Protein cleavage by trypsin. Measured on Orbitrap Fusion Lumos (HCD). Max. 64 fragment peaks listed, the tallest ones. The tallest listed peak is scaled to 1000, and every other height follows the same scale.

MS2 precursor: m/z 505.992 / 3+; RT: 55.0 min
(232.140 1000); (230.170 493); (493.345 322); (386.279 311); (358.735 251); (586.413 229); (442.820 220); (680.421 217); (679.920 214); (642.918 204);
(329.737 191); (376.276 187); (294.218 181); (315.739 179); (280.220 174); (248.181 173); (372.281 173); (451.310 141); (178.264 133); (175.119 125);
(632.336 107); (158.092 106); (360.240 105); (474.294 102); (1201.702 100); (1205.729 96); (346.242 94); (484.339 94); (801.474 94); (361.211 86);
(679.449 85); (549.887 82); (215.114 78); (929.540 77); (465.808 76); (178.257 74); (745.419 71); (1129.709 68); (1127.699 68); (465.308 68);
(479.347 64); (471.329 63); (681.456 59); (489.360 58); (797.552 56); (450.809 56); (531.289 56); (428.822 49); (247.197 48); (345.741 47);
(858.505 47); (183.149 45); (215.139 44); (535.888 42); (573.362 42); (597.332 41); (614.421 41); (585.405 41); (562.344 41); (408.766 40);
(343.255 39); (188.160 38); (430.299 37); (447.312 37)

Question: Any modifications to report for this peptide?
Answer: Yes, the peptide bears a TMT 6/10/11-plex tag on the N-terminus and a TMT 6/10/11-plex tag on K1.

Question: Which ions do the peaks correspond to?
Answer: 175.12 y1 +R | 232.14 y2 +G | 531.29 y5 +LAD | 632.34 y6 +T | 745.42 y7 +L | 858.51 y8 +L | 929.54 y9 +A | 294.22 b1++ +[TMT6plex]-K[TMT6plex] | 329.74 b2++ +A | 386.28 b3++ +L | 442.82 b4++ +L | 493.35 b5++ +T | 549.89 b6++ +L | 585.41 b7++ +A | 642.92 b8++ +D | 158.09 y1-NH3 | 215.11 y2-NH3 | 484.34 b5-H2O++ | 215.14 int LT | 230.17 intact tag

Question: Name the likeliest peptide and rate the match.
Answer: [TMT6plex]-K[TMT6plex]ALLTLADGR (0.99)

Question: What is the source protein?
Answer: Annexin (Anxa3, A0A9J7HBC4), residues 277 to 286; number of other genes with the same peptide: 2.

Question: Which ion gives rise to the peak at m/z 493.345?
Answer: m/z 493.345 is due to b5++, that is, the first 5 residues (KALLT), charge 2+.

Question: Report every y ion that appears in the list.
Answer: y1, y2, y5, y6, y7, y8 and y9.